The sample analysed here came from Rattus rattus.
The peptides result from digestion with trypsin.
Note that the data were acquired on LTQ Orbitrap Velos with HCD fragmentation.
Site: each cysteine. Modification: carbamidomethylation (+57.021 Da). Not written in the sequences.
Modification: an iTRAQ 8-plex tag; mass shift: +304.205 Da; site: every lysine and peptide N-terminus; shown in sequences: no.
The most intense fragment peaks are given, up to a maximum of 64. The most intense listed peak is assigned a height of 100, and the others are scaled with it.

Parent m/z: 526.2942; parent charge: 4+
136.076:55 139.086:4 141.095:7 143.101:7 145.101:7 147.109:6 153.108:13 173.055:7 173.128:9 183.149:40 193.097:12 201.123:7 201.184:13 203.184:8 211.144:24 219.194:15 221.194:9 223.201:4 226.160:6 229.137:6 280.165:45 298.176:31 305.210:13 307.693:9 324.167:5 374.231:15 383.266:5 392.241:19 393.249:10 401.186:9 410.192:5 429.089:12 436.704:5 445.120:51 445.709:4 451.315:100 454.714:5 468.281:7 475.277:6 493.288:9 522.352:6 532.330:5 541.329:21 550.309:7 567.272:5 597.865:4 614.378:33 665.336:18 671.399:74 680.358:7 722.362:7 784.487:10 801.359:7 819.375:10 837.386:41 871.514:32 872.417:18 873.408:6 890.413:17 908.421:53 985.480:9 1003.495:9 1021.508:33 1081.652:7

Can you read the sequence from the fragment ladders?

In neutral form, the 4+ precursor at m/z 526.2942 has a mass of 2101.148 Da.

y series (read from the C-terminus; start 19.018, water plus a proton):
y1 451.315: +432.297 = K(+304.21)
y2 614.378: +163.063 = Y
y3 671.399: +57.021 = G
y4 784.487: +113.088 = L/I
y5 871.514: +87.027 = S
y7 1081.652: +210.138 = a gap (could be L/I + P, in either order)
Between the last y ion and the whole peptide (MH+): 1020.50 = residues left unassigned

b ladder as read from the N-terminus, with a proton (1.007) as the base:
b1 392.241: +391.234 = S with the terminal +304.21
b2 493.288: +101.047 = T
b3 550.309: +57.021 = G
b4 665.336: +115.027 = D
b5 722.362: +57.026 = G
b6 837.386: +115.024 = D
b7 908.421: +71.035 = A
b8 1021.508: +113.087 = L/I

Sequence with mass gaps: STGDGDAL(210.138 Da)SLGYK. L = Leu or Ile.

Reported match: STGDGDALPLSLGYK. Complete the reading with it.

The gap of 210.138 is PL, calculated 210.137.
The peptide's calculated mass is 2101.152 Da.

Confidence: 0.99
Peak labels:
immonium Y 136.076
int(GD) 173.055
int(LS-CO) 173.128
int(LP-CO) 183.149
int(LS) 201.123
int(LP) 211.144
y1++ 226.160
int(PLS-H2O) 280.165
int(PLS) 298.176
tag ion 305.210
y2++ 307.693
b1 392.241
b1 isotope 393.249
y1 451.315
int(PLSLG) 468.281
b2-H2O 475.277
b2 493.288
y7-H2O++ 532.330
y7++ 541.329
b3 550.309
y8++ 597.865
y2 614.378
b4 665.336
y3 671.399
b5 722.362
y4 784.487
b6-H2O 819.375
b6 837.386
y5 871.514
b7-H2O 890.413
b7 908.421
b8-H2O 1003.495
b8 1021.508
y7 1081.652